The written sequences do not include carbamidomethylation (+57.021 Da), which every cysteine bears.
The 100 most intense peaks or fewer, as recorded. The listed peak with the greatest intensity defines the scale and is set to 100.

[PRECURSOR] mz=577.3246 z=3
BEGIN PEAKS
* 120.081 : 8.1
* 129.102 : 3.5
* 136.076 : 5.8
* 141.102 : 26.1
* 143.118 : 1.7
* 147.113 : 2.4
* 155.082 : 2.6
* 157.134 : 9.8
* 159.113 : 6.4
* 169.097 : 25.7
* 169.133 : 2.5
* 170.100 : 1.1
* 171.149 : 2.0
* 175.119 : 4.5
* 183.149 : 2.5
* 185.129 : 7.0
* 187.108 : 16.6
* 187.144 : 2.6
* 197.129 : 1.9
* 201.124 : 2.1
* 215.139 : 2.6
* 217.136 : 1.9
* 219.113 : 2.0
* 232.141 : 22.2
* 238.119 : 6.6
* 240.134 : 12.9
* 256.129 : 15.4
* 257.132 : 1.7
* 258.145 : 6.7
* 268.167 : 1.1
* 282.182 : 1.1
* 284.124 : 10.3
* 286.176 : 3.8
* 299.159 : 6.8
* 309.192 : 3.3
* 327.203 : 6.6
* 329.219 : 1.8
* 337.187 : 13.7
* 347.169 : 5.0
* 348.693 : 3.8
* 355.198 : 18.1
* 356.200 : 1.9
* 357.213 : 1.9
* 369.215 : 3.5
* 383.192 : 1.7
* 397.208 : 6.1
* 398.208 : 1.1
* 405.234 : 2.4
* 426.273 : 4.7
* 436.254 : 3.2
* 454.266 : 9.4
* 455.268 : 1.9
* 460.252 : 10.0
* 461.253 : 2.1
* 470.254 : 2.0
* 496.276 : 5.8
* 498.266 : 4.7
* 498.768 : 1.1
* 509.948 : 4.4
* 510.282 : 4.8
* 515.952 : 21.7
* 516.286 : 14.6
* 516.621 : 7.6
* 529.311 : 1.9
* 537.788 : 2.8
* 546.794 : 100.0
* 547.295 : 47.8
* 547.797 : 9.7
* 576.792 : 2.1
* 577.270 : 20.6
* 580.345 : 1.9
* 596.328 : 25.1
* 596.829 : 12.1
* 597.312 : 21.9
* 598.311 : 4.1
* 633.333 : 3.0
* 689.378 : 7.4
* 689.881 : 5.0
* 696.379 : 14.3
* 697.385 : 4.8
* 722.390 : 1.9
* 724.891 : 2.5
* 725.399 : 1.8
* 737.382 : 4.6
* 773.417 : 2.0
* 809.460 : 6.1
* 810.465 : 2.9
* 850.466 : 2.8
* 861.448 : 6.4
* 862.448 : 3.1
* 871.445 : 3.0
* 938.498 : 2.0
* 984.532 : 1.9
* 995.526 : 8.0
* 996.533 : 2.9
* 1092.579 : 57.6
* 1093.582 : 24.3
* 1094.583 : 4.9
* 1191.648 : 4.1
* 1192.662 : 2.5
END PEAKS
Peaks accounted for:
175.119	y1
232.141	y2
347.169	y3
460.252	y4
597.312	y5
299.159	y5^2+
696.379	y6
348.693	y6^2+
809.460	y7
405.234	y7^2+
938.498	y8
995.526	y9
498.266	y9^2+
1092.579	y10
546.794	y10^2+
1191.648	y11
596.328	y11^2+
689.378	y13^2+
724.891	y14^2+
773.417	y15^2+
515.952	y15^3+
185.129	b2
282.182	b3
537.788	y10-18^2+
157.134	a2
141.102	int. AP-28
155.082	int. PG
159.113	int. SV-28
169.097	int. AP
169.133	int. VP-28
187.108	int. SV
197.129	int. VP
238.119	int. PAS-18
240.134	int. APA
256.129	int. PAS
258.145	int. ASV
268.167	int. SVV-18
284.124	int. PGE
286.176	int. SVV
355.198	int. PASV
357.213	int. ASVV
383.192	int. VPGE
397.208	int. PGEI
454.266	int. PASVV
496.276	int. PGEIV
633.333	int. PGEIVH
170.100	int. AP isotope
257.132	int. PAS isotope
356.200	int. PASV isotope
398.208	int. PGEI isotope
455.268	int. PASVV isotope
461.253	y4 isotope
498.768	y9^2+ isotope
516.286	y15^3+ isotope
516.621	y15^3+ 2nd isotope
547.295	y10^2+ isotope
547.797	y10^2+ 2nd isotope
596.829	y11^2+ isotope
598.311	y5 isotope
689.881	y13^2+ isotope
697.385	y6 isotope
810.465	y7 isotope
996.533	y9 isotope
1093.582	y10 isotope
1094.583	y10 2nd isotope
Candidate: LAPASVVPGEIVHLDGR - very high, 99%
Elemental formula: C77H128N22O23; Error: -0.2 ppm; Share of listed intensity explained: 83%; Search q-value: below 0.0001; Protein: tRNA-specific 2-thiouridylase MnmA (mnmA, A0ABX6EG32); Order not shown by the fragments: L1-A2, S5-V6

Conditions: The material is from Methylocystis hydrogenophila. Peptides were produced with trypsin as the protease. Spectra from Q Exactive.